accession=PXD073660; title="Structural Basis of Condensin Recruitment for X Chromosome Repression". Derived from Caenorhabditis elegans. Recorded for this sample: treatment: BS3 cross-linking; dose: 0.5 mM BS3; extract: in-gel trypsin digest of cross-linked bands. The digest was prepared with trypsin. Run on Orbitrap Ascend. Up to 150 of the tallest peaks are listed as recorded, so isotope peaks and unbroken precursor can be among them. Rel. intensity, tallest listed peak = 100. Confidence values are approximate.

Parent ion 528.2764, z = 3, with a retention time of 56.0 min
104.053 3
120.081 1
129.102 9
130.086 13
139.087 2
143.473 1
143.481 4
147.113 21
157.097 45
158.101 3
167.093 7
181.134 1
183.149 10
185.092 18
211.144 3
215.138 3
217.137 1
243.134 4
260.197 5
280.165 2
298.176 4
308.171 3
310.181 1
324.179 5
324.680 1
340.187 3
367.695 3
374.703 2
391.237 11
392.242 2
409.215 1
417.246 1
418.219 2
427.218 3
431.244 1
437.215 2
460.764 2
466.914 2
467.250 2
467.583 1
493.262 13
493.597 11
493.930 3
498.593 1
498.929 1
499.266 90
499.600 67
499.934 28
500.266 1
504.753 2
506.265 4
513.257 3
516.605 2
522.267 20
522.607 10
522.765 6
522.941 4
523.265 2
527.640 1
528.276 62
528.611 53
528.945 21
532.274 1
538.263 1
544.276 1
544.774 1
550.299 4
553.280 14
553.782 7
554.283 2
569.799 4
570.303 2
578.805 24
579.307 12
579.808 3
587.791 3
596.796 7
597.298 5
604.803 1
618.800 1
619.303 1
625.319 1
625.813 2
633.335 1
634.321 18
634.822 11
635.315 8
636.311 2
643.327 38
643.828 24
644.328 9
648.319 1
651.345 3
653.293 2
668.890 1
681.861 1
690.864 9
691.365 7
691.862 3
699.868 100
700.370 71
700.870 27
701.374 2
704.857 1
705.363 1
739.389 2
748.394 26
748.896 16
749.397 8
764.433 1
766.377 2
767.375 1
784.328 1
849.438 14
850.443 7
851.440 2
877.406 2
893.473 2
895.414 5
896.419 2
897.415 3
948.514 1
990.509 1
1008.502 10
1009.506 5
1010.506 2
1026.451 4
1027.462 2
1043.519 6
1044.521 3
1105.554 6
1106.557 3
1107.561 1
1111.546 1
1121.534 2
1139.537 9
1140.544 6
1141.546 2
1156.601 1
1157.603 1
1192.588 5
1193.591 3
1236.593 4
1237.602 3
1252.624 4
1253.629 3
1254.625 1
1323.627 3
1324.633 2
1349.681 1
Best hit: SPLEIH(+57.02)TIEDMIK (fairly confident, 90%)
Chemical formula: C69H115N17O23S | Monoisotopic mass: 1581.8072 Da | Error: +0.1 ppm | Backbone bonds with an ion: 12 of 12 | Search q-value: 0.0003 | From protein: Condensin complex subunit dpy-26 (dpy-26, G5EGE9) | Protein positions: 77-89 | Taxon: Caenorhabditis elegans | Neutral mass: 1581.807 Da | Order taken from the database: none
Matched peaks: 147.113 -> y(1), 260.197 -> y(2), 391.237 -> y(3), 506.265 -> y(4), 748.394 -> y(6), 374.703 -> y(6) 2+, 849.438 -> y(7), 1043.519 -> y(8), 522.267 -> y(8) 2+, 1156.601 -> y(9), 578.805 -> y(9) 2+, 643.327 -> y(10) 2+, 699.868 -> y(11) 2+, 466.914 -> y(11) 3+, 499.266 -> y(12) 3+, 185.092 -> b(2), 298.176 -> b(3), 427.218 -> b(4), 367.695 -> b(6) 2+, 418.219 -> b(7) 2+, 948.514 -> b(8), 1192.588 -> b(10), 596.796 -> b(10) 2+, 1323.627 -> b(11), 129.102 -> y(1)-H2O, 130.086 -> y(1)-NH3, 513.257 -> y(8)-H2O 2+, 569.799 -> y(9)-H2O 2+, 634.321 -> y(10)-H2O 2+, 690.864 -> y(11)-H2O 2+, 739.389 -> y(12)-H2O 2+, 280.165 -> b(3)-H2O, 587.791 -> b(10)-H2O 2+, 157.097 -> a(2), 528.276 -> precursor 3+, 183.149 -> PL-CO internal, 211.144 -> PL internal, 215.138 -> TI internal, 243.134 -> LE internal, 308.171 -> IH(+57.02) internal, 340.187 -> PLE internal, 437.215 -> EIH(+57.02) internal, 538.263 -> EIH(+57.02)T internal, 550.299 -> LEIH(+57.02) internal, 104.053 -> immonium M, 158.101 -> a(2) iso1, 392.242 -> y(3) iso1, 467.250 -> y(11) 3+ iso1, 467.583 -> y(11) 3+ iso2, 499.600 -> y(12) 3+ iso1, 499.934 -> y(12) 3+ iso2, 500.266 -> y(12) 3+ iso3, 522.765 -> y(8) 2+ iso1, 523.265 -> y(8) 2+ iso2, 528.611 -> precursor 3+ iso1, 528.945 -> precursor 3+ iso2, 570.303 -> y(9)-H2O 2+ iso1, 579.307 -> y(9) 2+ iso1, 579.808 -> y(9) 2+ iso2, 597.298 -> b(10) 2+ iso1, 634.822 -> y(10)-H2O 2+ iso1, 643.828 -> y(10) 2+ iso1, 644.328 -> y(10) 2+ iso2, 691.365 -> y(11)-H2O 2+ iso1, 691.862 -> y(11)-H2O 2+ iso2, 700.370 -> y(11) 2+ iso1, 700.870 -> y(11) 2+ iso2, 701.374 -> y(11) 2+ iso3, 749.397 -> y(6) iso1, 850.443 -> y(7) iso1, 851.440 -> y(7) iso2, 1044.521 -> y(8) iso1, 1157.603 -> y(9) iso1, 1193.591 -> b(10) iso1, 1324.633 -> b(11) iso1